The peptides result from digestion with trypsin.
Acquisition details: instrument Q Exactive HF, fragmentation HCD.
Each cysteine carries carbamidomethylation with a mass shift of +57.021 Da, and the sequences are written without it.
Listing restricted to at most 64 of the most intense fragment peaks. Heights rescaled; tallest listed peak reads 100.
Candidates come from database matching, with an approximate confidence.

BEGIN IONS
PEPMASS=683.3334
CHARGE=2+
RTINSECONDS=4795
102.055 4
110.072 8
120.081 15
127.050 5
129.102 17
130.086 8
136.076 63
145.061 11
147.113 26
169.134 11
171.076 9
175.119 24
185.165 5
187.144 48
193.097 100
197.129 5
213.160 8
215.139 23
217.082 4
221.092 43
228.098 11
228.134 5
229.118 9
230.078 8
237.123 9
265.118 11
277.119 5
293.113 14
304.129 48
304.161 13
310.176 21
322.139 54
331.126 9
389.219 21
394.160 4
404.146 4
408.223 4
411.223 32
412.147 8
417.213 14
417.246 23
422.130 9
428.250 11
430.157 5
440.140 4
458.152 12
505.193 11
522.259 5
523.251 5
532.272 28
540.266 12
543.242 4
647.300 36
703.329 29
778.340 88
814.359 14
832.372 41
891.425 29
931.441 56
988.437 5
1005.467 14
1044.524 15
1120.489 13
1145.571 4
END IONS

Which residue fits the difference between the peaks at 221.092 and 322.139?
Observed 101.047, residue mass 101.048, matched to threonine (T).

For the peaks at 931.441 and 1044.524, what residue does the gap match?
gap=113.083; residue=leucine or isoleucine (L/I); residue mass=113.084

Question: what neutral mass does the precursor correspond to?
1364.652 Da, found by subtracting 1.00728 from the m/z and multiplying the difference by 2.

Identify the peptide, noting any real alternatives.
GYTLVEYETYK
Match probability: 99%
Other contenders: n/a

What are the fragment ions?
147.113 [y1+], 310.176 [y2+], 411.223 [y3+], 540.266 [y4+], 703.329 [y5+], 832.372 [y6+], 931.441 [y7+], 1044.524 [y8+], 1145.571 [y9+], 221.092 [b2+], 322.139 [b3+], 129.102 [y1-H2O+], 130.086 [y1-NH3+], 522.259 [y4-H2O+], 814.359 [y6-H2O+], 304.129 [b3-H2O+], 417.213 [b4-H2O+], 193.097 [a2+], 185.165 [internal LV-CO], 187.144 [internal TL-CO], 197.129 [internal TL-H2O], 213.160 [internal LV], 215.139 [internal TL], 229.118 [internal VE], 237.123 [internal YT-CO], 265.118 [internal YT], 293.113 [internal EY], 394.160 [internal YET], 102.055 [immonium E], 136.076 [immonium Y]
Probably co-isolated: GSTDNLMDDIER/2 at m/z 683.30, with 145.061 [b2+], 175.119 [y1+], 304.161 [y2+], 417.246 [y3+], 532.272 [y4+], 647.300 [y5+], 778.340 [y6+], 891.425 [y7+], 1005.467 [y8+], 1120.489 [y9+]